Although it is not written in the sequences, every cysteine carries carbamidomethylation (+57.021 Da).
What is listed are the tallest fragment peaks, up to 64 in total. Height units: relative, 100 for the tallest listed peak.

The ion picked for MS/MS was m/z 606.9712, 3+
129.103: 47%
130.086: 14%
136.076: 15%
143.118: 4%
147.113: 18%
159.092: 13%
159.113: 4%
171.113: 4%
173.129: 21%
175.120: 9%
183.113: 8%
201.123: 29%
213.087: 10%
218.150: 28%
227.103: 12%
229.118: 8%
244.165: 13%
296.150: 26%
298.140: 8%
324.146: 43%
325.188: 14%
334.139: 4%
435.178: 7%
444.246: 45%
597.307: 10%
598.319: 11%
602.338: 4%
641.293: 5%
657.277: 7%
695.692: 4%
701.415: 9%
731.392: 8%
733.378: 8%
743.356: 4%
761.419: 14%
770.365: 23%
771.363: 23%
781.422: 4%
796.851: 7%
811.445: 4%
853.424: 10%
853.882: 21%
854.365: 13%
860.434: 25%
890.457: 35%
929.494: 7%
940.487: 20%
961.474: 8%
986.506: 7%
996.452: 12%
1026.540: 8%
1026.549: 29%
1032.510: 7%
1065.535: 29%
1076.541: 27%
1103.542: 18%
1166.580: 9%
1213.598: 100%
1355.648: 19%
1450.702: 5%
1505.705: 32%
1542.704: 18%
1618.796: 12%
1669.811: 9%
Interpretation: ISIGMDVAASEFHKEGK
How sure: 99%
Mods: none | Mass error: -3.5 ppm | Explained intensity: 25% | Cleavages seen: 6 of 16 | Protein's organism: Nematostella vectensis | Stretches of unproven order: I1-S2, G4-V7, S10-G16
Peak assignments:
129.10 y_1-H2O
444.25 y_4-NH3
1505.71 y_14
201.12 b_2
173.13 a_2
147.11 y_1
1103.54 y_10
130.09 y_1-NH3
1618.80 y_15
183.11 b_2-H2O
961.47 y_8
1032.51 y_9

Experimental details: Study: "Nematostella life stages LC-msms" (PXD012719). The sample comes from Nematostella vectensis. The peptides come from proteins digested with trypsin. Instrument used: Q Exactive. Fragments with a clear isotope pattern were recalculated as singly charged ions.